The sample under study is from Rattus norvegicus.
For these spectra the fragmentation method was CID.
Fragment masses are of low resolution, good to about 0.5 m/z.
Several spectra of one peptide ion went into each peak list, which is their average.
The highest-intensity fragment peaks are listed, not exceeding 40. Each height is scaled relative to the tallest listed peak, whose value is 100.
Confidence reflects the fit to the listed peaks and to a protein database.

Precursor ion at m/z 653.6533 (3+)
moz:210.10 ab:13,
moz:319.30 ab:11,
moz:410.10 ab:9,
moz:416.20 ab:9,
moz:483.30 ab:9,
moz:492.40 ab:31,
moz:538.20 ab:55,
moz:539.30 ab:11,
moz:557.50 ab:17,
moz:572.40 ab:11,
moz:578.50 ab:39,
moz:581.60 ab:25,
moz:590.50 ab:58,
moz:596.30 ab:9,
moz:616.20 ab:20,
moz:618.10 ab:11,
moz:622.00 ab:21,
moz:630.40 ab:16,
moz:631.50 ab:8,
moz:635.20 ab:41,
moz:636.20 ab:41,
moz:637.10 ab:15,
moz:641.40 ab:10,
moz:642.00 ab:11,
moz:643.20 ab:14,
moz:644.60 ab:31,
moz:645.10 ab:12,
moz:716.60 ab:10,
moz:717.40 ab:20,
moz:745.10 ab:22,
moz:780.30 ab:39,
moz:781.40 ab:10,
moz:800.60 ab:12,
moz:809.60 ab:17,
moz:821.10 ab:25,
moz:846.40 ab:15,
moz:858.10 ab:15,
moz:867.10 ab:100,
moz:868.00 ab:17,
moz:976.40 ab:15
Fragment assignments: 319.30 y3 | 416.20 y4-H2O | 483.30 y9-H2O++ | 492.40 y9++ | 557.50 b10++ | 578.50 y16+++ | 590.50 y11++ | 616.20 y17+++ | 622.00 b11++ | 630.40 y6 | 631.50 y6 isotope | 716.60 y13++ | 717.40 y7 | 745.10 y14++ | 780.30 b7 | 781.40 b7 isotope | 809.60 y15++ | 821.10 b15++ | 846.40 y8 | 867.10 y16++ | 976.40 b9
Top hit: LLDEGHDPVHESPVDTAK
Probability: 0.99
PTMs: none
Theoretical neutral mass: 1957.9381 Da
Explained intensity: 58%
Bonds covered: 11 of 17
Residues the ladder does not order: H6-D7, P8-V9, P13-D15, T16-K18